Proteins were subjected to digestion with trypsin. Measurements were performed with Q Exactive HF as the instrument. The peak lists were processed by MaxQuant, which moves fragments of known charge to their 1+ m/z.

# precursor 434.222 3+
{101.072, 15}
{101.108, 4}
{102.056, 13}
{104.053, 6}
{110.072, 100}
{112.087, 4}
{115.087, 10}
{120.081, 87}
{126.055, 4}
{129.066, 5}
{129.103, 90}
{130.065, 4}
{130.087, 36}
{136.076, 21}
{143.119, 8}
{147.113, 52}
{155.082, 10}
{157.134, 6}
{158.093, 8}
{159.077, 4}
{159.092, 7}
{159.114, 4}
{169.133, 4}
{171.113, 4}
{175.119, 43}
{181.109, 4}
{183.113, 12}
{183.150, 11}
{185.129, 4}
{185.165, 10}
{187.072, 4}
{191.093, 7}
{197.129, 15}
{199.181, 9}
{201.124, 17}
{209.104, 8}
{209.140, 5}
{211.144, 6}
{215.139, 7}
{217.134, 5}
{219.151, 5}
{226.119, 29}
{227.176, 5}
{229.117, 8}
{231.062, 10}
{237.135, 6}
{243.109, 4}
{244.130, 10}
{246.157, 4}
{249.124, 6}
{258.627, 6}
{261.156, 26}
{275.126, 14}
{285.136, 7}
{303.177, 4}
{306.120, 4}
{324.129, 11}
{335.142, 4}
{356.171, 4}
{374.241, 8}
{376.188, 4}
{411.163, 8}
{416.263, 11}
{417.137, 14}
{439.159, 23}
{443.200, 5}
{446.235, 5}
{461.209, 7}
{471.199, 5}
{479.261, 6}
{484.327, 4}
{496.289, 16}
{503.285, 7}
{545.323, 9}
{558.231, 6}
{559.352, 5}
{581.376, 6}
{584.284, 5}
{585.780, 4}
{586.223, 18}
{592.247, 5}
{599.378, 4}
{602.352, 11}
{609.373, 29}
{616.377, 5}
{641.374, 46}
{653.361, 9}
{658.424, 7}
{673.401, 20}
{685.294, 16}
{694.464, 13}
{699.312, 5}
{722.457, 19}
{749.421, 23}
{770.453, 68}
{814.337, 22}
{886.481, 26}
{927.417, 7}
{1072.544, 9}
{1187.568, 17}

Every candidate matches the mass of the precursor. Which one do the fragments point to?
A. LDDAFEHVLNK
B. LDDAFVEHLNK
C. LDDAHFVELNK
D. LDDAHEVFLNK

Option C: LDDAHFVELNK.

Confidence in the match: 99%
Fragment matches:
* 101.108 = immonium K
* 102.056 = immonium E
* 110.072 = immonium H
* 120.081 = immonium F
* 129.103 = y1-H2O
* 130.087 = y1-NH3
* 147.113 = y1
* 201.124 = a2
* 229.117 = b2
* 244.130 = y2-NH3
* 261.156 = y2
* 324.129 = internal DAH
* 356.171 = internal AHF
* 374.241 = y3
* 376.188 = internal FVE
* 439.159 = internal DDAH
* 471.199 = internal DAHF
* 479.261 = y8++
* 503.285 = y4
* 585.780 = y10-NH3++
* 602.352 = y5
* 699.312 = b6
* 749.421 = y6
* 886.481 = y7
* 927.417 = b8
* 1072.544 = y9
* 1187.568 = y10